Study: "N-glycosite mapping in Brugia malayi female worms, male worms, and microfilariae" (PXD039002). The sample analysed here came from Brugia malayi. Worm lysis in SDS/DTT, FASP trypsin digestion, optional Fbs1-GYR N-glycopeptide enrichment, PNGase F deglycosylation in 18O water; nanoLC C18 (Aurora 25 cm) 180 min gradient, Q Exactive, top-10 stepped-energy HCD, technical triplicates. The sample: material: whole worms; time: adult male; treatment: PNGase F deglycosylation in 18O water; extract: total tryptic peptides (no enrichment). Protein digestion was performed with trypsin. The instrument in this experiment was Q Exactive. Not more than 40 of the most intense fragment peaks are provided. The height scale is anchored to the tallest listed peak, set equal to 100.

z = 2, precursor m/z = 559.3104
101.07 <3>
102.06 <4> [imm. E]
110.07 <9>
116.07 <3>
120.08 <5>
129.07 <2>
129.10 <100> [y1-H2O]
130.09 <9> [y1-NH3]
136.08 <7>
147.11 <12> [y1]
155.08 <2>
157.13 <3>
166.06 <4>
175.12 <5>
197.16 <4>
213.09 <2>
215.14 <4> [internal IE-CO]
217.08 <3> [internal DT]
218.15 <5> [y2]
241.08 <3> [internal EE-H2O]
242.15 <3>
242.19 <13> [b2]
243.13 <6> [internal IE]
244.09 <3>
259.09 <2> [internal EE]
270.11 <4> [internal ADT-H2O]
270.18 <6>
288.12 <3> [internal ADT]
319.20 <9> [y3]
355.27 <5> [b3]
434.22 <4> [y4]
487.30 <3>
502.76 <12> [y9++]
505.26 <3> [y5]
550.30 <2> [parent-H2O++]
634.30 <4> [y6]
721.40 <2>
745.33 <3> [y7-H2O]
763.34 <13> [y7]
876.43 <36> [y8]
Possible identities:
  IKIEEADTAK | 99%
Chemical formula: C48H84N12O18
Calculated monoisotopic mass: 1116.6027 Da
Precursor error: +3.2 ppm
Backbone bonds with an ion: 9 of 9
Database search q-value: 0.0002
Neutral mass: 1116.606 Da
Residues whose order the peaks leave open: none